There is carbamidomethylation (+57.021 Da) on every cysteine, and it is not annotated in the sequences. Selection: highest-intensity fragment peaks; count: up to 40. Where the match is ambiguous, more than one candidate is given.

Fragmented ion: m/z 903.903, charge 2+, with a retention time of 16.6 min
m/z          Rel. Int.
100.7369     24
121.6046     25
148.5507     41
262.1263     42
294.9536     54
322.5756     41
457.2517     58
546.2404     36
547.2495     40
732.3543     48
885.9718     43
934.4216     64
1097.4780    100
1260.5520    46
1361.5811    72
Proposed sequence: GQM(ox)LTYYSDSSTPQGR (0.90)
Modifications: oxidation on M3; Elemental formula: C75H115N21O29S; Explained intensity: 58%; Measured neutral mass: 1805.791 Da; Order taken from the database: G1-L4, S8-D9, S10-T12, P13-R16
Peak annotations:
mz,ion
457.2517,y(4)+
547.2495,b(5)+
732.3543,y(7)+
934.4216,y(9)+
1097.4780,y(10)+
1260.5520,y(11)+
1361.5811,y(12)+

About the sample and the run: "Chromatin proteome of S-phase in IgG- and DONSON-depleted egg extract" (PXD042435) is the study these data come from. Derived from Xenopus laevis. Conditions of this sample: material: egg extract replicating chromatin; fraction: band 10. Proteins were cut into peptides with trypsin. The peptides were measured on Orbitrap Fusion Lumos.